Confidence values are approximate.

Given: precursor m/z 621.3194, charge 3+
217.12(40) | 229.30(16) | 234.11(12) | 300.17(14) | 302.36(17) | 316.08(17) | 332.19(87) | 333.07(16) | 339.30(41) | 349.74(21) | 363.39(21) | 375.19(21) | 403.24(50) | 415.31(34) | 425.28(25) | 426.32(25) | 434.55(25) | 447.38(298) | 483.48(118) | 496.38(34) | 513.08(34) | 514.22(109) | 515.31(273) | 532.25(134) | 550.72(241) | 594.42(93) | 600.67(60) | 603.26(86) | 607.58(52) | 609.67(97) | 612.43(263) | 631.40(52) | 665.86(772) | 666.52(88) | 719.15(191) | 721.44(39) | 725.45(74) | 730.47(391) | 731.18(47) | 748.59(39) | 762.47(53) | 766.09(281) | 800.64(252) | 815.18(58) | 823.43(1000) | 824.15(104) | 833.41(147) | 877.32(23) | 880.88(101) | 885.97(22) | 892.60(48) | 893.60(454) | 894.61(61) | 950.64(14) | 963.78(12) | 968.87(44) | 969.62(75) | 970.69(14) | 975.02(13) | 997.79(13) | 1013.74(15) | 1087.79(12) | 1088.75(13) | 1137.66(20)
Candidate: TDDAEVMAK(+8)PAIEGIQR(+10) - firm, 99%
Formula: C65[13C]12H130N16[15N]6O28S; Monoisotopic mass: 1860.9370 Da; Precursor error: -0.4 ppm; Intensity explained: 81%; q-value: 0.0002; Source protein: Oxidoreductase family protein (NWMN_0321, A0A0H3K658); Residues whose order the peaks leave open: P10-A11, I15-R17
Annotation: 217.12 b2, 332.19 b3, 363.39 y6²⁺, 375.19 a4, 403.24 b4, 447.38 y8²⁺, 483.48 y4, 514.22 b5-H2O, 515.31 y9²⁺, 532.25 b5, 550.72 y10²⁺, 594.42 y5-H2O, 603.26 a6, 607.58 y11-H2O²⁺, 612.43 y5, 631.40 b6, 665.86 y12²⁺, 719.15 b14²⁺, 721.44 y13-H2O²⁺, 725.45 y6, 730.47 y13²⁺, 762.47 b7, 766.09 y14²⁺, 823.43 y15²⁺, 833.41 b8, 880.88 y16²⁺, 893.60 y8, 894.61 y8+i, 969.62 b9, 970.69 b9+i, 1137.66 b11

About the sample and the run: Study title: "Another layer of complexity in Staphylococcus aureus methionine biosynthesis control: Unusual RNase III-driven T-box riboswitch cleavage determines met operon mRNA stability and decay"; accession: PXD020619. Organism of origin: Staphylococcus aureus subsp. aureus str. Newman. Sample details: strain: Newman; material: cells; medium: chemically defined medium without methionine; treatment: methionine addition after methionine deprivation; dose: 10 mM methionine. The enzyme used for digestion was trypsin. Low-resolution MS/MS; allow 0.5 m/z on fragment masses.